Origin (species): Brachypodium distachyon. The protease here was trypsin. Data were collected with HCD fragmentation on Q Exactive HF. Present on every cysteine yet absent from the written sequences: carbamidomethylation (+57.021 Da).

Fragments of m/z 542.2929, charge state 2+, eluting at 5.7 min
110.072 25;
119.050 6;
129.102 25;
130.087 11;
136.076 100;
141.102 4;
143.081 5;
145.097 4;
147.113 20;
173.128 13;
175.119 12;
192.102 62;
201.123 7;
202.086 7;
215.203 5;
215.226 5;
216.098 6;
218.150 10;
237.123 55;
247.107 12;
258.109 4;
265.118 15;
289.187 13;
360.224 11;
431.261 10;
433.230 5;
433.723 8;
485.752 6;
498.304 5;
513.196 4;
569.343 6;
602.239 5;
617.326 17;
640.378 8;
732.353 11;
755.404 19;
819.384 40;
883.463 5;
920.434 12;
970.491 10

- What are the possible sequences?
  LSQDAAHTIK, almost certain

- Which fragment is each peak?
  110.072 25 H immonium;
119.050 6 ?;
129.102 25 y1-H2O;
130.087 11 y1-NH3;
136.076 100 ?;
141.102 4 ?;
143.081 5 ?;
145.097 4 ?;
147.113 20 y1;
173.128 13 a2;
175.119 12 ?;
192.102 62 ?;
201.123 7 b2;
202.086 7 ?;
215.203 5 ?;
215.226 5 ?;
216.098 6 ?;
218.150 10 ?;
237.123 55 ?;
247.107 12 ?;
258.109 4 DAA internal;
265.118 15 ?;
289.187 13 ?;
360.224 11 ?;
431.261 10 ?;
433.230 5 y8-H2O++;
433.723 8 y8-NH3++;
485.752 6 y9++;
498.304 5 y4;
513.196 4 ?;
569.343 6 y5;
602.239 5 ?;
617.326 17 ?;
640.378 8 y6;
732.353 11 ?;
755.404 19 y7;
819.384 40 ?;
883.463 5 y8;
920.434 12 ?;
970.491 10 y9

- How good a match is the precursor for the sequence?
  The computed m/z is 542.2933; the error is therefore -0.7 ppm.

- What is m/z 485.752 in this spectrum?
  The peak at m/z 485.752 belongs to y9++, i.e. the last 9 residues (SQDAAHTIK), charge 2+.